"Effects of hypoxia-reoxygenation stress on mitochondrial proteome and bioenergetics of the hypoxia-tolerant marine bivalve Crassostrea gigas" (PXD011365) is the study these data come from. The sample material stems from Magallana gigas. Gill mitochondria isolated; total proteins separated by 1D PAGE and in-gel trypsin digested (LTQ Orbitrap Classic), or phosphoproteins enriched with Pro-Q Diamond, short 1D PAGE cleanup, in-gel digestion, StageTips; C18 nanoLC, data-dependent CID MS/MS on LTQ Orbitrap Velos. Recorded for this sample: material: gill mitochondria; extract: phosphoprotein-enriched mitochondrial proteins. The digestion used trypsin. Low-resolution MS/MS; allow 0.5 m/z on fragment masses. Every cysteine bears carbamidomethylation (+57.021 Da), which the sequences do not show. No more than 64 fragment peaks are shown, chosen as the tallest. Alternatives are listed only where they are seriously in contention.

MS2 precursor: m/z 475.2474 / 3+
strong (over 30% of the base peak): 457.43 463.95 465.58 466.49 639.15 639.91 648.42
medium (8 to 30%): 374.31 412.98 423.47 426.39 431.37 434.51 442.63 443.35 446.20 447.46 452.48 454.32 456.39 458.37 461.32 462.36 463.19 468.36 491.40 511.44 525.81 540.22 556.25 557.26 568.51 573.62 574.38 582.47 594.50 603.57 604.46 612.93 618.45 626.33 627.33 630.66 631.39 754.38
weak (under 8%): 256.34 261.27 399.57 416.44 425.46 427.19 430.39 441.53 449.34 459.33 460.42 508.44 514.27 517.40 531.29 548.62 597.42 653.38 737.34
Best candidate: KAQDNLQDHLNK
Est. probability: 0.99
PTMs: none
Mass error: -0.8 ppm
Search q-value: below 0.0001
Neutral mass: 1422.720 Da
Residues whose order the peaks leave open: Q3-D4
Fragment assignments:
  256.34 y4++
  261.27 y2
  374.31 y3
  434.51 y7++
  457.43 b8++
  491.40 y8++
  511.44 y4
  525.81 b9++
  557.26 b5
  582.47 b10++
  612.93 y10++
  626.33 y5
  627.33 y5 M+1
  639.15 b11++
  648.42 y11++
  737.34 y6-NH3
  754.38 y6